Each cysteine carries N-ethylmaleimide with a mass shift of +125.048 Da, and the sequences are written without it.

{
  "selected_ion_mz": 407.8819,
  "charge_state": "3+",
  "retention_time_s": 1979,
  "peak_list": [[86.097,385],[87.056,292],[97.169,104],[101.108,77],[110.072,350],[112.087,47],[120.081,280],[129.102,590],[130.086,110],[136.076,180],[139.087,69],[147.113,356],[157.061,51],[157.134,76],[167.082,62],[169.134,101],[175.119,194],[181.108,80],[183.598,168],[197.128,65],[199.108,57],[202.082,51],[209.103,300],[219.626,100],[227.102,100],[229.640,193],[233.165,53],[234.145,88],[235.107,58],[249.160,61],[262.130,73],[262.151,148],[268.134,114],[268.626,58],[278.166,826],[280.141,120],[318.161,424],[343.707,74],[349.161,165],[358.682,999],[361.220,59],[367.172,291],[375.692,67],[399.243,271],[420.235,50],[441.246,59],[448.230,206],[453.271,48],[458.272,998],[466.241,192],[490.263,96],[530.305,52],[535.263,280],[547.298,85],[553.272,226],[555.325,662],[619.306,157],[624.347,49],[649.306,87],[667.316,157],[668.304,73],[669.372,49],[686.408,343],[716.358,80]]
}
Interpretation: HAASVSNPPVSR [very strong, 99%]
PTMs: none; Elemental formula: C51H84N18O17; Precursor mass error: -1.9 ppm; Intensity explained: 52%; Bonds covered: 10 of 11; Source protein: Protein lava lamp (lva, Q8MSS1); Position in protein: 192-203; Order not fixed by the main ion series: H1-A2
Peak annotations: y4+ 458.27, y5++ 278.17, y5+ 555.33, immonium H 110.07, b2+ 209.10, immonium N 87.06, b4+ 367.17, b6-H2O+ 535.26, b6+ 553.27, b5-H2O+ 448.23, y1+ 175.12, y4++ 229.64, b5+ 466.24, b4-H2O+ 349.16, b7+ 667.32, y2+ 262.15, b3+ 280.14, b6-H2O++ 268.13, internal PV-CO 169.13, b7-H2O+ 649.31, a2+ 181.11, b3-H2O+ 262.13, internal PV 197.13, y4-NH3+ 441.25, y3+ 361.22, internal SN 202.08, y6+ 669.37, immonium R-NH3 112.09

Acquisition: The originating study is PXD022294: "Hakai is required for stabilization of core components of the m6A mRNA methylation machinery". Sampled organism(s): Drosophila melanogaster. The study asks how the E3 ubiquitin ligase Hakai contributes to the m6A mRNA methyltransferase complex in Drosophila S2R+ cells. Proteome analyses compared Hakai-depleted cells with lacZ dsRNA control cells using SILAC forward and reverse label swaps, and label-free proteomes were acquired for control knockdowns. Conditions of this sample: strain: S2R+; material: cells; genotype: control knockdown (lacZ dsRNA). Enzyme used for proteolysis: trypsin. Note that the data were acquired on Q Exactive Plus with HCD fragmentation.